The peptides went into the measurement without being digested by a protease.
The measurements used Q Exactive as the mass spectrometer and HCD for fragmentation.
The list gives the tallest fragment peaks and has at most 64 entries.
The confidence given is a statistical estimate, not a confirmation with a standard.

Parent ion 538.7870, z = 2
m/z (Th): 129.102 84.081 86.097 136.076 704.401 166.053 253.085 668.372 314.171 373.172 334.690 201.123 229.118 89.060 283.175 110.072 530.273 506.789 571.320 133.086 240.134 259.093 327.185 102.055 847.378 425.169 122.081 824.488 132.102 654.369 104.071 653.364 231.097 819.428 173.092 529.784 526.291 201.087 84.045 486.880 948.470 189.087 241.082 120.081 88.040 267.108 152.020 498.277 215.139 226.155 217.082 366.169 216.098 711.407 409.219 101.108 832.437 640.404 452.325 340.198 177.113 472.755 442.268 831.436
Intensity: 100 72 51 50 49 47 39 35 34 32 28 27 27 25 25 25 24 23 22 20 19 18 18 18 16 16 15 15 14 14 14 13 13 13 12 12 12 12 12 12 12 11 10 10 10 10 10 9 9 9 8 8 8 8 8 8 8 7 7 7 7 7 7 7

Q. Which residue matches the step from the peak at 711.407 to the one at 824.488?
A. A gap of 113.081 fits leucine or isoleucine (L/I), residue mass 113.084.

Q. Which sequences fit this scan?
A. KEDPKLLSM(ox), 99%

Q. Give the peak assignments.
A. K-NH3 immonium at 84.081, L/I immonium at 86.097, y6+ at 704.401, y1+ at 166.053, y2+ at 253.085, b3+ at 373.172, precursor-NH3++ at 530.273, precursor-CH4SO++ at 506.789, b2-H2O+ at 240.134, E immonium at 102.055, b7+ at 824.488, y7+ at 819.428, precursor-H2O++ at 529.784, E-H2O immonium at 84.045, y8+ at 948.470, y2-CH4SO+ at 189.087, D immonium at 88.040, y3+ at 366.169, b6+ at 711.407, a1+ at 101.108, y6-CH4SO+ at 640.404, int PKLL at 452.325

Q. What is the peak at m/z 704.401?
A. The annotation at m/z 704.401 is y6+, which stands for the last 6 residues (PKLLSM), charge 1+.

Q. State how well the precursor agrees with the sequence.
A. The error is +1.0 ppm, given a calculated m/z of 538.7864.

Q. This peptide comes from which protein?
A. Proteasome adapter and scaffold protein ECM29 (ECPAS, Q5VYK3), residues 410 to 418.

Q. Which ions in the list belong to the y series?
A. y1, y2, y3, y6, y7 and y8.